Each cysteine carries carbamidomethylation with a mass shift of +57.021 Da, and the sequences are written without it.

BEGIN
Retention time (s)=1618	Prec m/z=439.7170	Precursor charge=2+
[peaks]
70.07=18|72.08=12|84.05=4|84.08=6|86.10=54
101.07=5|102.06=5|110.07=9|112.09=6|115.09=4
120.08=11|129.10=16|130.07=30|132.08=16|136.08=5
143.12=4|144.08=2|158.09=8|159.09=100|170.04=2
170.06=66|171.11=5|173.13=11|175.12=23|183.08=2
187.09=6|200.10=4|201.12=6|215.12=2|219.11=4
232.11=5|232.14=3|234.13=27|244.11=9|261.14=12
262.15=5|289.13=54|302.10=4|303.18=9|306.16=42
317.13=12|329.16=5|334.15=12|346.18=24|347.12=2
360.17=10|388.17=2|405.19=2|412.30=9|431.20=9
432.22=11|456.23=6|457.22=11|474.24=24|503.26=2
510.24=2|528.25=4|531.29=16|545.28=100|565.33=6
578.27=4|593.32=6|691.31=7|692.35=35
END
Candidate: WFAQGGGR
Estimated probability: 99%
Molecular formula: C40H55N13O10 | Monoisotopic mass: 877.4195 Da | Mass error: -0.0 ppm | Matched intensity: 47% | Source protein: Sugar-phosphate dehydrogenase (FRAAL4438, Q0RHE9) | Taxon: Frankia alni | Measured neutral mass: 877.419 Da | Order taken from the database: none
Annotated peaks: y1 (175.12), y2 (232.14), y4 (346.18), y5 (474.24), y6 (545.28), y7 (692.35), b2 (334.15), b3 (405.19), y1-NH3 (158.09), y2-NH3 (215.12), y4-NH3 (329.16), y5-NH3 (457.22), y6-NH3 (528.25), a2 (306.16), precursor-NH3++ (431.20), AQ internal (200.10), FA internal (219.11), immonium Q-NH3 (84.05), immonium Q (101.07), immonium R-NH3 (112.09), immonium F (120.08), immonium W (159.09)

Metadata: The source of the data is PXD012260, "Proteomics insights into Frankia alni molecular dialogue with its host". The material is from Frankia alni ACN14a. Sample details: strain: ACN14a. The peptides come from proteins digested with trypsin. The instrument in this experiment was Q Exactive.